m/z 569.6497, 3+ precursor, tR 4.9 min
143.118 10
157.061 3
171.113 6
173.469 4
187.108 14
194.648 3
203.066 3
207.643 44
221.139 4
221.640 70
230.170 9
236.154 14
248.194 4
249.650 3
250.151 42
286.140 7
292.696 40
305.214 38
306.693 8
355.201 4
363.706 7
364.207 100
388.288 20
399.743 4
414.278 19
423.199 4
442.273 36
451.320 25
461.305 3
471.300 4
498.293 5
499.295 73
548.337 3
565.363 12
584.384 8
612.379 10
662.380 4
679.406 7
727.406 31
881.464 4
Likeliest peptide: [+304.2054]-HGIDVSDNNK[+304.2054], very high
Modifications: an iTRAQ 8-plex tag on the N-terminus and an iTRAQ 8-plex tag on K10; Calculated monoisotopic mass: 1705.9209 Da; Error: +3.7 ppm; Share of listed intensity explained: 76%; Bond coverage: 8 of 9; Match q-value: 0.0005; Protein's organism: Saccharomyces cerevisiae; Order taken from the database: S6-D7
Peaks accounted for:
143.118 10 GI-CO internal
157.061 3 unknown
171.113 6 GI internal
173.469 4 unknown
187.108 14 VS internal
194.648 3 unknown
203.066 3 SD internal
207.643 44 unknown
221.139 4 unknown
221.640 70 b1++
230.170 9 unknown
236.154 14 unknown
248.194 4 unknown
249.650 3 unknown
250.151 42 b2++
286.140 7 GID internal
292.696 40 unknown
305.214 38 tag ion
306.693 8 b3++
355.201 4 b4-H2O++
363.706 7 unknown
364.207 100 b4++
388.288 20 unknown
399.743 4 unknown
414.278 19 a1
423.199 4 unknown
442.273 36 b1
451.320 25 y1
461.305 3 unknown
471.300 4 a2
498.293 5 unknown
499.295 73 b2
548.337 3 y2-NH3
565.363 12 y2
584.384 8 a3
612.379 10 b3
662.380 4 y3-NH3
679.406 7 y3
727.406 31 b4
881.464 4 y5

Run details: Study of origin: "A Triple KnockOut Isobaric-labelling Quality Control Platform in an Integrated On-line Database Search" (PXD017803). The analysed material came from Saccharomyces cerevisiae. Proteolytic enzyme: trypsin. Fragmentation was done with HCD.